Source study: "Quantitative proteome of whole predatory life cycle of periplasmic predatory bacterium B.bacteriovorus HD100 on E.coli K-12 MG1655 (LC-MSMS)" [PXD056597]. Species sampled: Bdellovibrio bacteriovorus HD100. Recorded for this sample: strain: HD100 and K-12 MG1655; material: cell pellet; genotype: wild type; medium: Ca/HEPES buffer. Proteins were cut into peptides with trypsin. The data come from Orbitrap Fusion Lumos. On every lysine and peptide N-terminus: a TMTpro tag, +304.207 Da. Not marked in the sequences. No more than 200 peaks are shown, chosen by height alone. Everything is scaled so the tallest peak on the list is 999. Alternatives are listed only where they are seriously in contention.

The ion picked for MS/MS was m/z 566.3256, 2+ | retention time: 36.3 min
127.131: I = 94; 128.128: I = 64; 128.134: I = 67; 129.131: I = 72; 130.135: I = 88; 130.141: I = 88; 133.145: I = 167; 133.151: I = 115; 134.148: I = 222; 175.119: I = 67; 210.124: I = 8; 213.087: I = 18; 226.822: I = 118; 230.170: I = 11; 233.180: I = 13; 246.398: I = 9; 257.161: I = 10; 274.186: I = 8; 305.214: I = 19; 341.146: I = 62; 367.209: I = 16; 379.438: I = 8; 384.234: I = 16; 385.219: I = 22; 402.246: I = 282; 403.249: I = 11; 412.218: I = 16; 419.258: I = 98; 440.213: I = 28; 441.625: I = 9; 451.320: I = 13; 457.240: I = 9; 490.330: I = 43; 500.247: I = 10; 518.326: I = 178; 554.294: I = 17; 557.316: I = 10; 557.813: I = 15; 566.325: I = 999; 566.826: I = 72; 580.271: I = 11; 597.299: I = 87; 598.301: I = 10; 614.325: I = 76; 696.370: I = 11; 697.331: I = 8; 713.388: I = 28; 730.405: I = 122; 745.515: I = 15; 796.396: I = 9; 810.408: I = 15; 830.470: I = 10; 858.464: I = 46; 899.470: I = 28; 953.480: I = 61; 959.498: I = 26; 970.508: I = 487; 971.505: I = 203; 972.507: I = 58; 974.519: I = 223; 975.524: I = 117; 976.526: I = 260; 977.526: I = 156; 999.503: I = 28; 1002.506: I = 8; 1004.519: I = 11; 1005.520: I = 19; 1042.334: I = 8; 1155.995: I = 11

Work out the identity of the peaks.
y1 +R at 175.119; y2 +V at 274.186; y3 +Q at 402.246; y5 +PD at 614.325; y6 +V at 713.388; b1 +N at 419.258; b2 +V at 518.326; b4 +PD at 730.405; b5 +Q at 858.464; y2-17 at 257.161; y3-18 at 384.234; y3-17 at 385.219; y4-17 at 500.247; y5-17 at 597.299; y6-17 at 696.370; a2 at 490.330; a5 at 830.470; p-18^2+ at 557.316; p-17^2+ at 557.813; p^2+ at 566.325; int PD at 213.087; int PDQ at 341.146; int VPDQ at 440.213; tag ion at 305.214; reporter at 127.131; reporter at 128.128; reporter at 128.134; reporter at 129.131; reporter at 130.135; reporter at 130.141; reporter at 133.145; reporter at 133.151; reporter at 134.148; y3 M+1 at 403.249; p^2+ M+1 at 566.826; y5-17 M+1 at 598.301

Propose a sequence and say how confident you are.
NVPDQVR [very strong]